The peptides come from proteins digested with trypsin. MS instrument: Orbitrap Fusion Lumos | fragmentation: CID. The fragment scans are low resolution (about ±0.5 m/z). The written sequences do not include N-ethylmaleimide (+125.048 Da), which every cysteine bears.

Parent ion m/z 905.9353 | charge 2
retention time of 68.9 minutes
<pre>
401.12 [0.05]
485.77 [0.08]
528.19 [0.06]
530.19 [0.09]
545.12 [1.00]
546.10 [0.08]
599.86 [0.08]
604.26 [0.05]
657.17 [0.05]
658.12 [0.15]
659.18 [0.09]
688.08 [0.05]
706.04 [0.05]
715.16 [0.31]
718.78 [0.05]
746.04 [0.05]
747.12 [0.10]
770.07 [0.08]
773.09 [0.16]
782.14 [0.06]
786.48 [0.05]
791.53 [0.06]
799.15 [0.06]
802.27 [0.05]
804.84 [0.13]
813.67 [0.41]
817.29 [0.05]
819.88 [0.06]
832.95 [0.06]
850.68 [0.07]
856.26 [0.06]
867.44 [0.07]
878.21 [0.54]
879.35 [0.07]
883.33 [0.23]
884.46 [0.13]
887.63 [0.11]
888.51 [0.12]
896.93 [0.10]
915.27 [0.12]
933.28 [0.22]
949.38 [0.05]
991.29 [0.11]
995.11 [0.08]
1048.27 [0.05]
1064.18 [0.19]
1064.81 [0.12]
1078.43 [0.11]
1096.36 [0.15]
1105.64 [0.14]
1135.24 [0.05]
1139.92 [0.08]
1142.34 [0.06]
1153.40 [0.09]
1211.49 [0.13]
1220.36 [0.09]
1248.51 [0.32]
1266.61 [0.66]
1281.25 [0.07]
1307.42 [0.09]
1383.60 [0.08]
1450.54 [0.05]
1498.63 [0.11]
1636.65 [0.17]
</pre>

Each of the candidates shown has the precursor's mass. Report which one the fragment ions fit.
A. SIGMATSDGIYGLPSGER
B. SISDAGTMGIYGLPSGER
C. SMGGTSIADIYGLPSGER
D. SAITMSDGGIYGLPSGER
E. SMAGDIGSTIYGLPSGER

SAITMSDGGIYGLPSGER, candidate D. Compare the matched b and y ions: 13 for A, 13 for B, 12 for C, 18 for D and 12 for E.

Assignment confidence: confident, 99%
Marked peaks: {"545.12": "y5", "1266.61": "b13", "878.21": "y8", "1248.51": "b13-H2O", "715.16": "y7", "933.28": "b10", "1636.65": "b17", "1096.36": "b11", "658.12": "y6", "1105.64": "y11", "915.27": "b10-H2O", "1078.43": "b11-H2O", "991.29": "y9", "896.93": "prec-H2O(2+)", "1153.40": "b12", "1220.36": "y12", "1307.42": "y13", "546.10": "y5+i", "879.35": "y8+i", "528.19": "y5-NH3", "1048.27": "y10", "802.27": "b9-H2O", "688.08": "b7-H2O", "706.04": "b7", "1135.24": "b12-H2O", "1450.54": "b15"}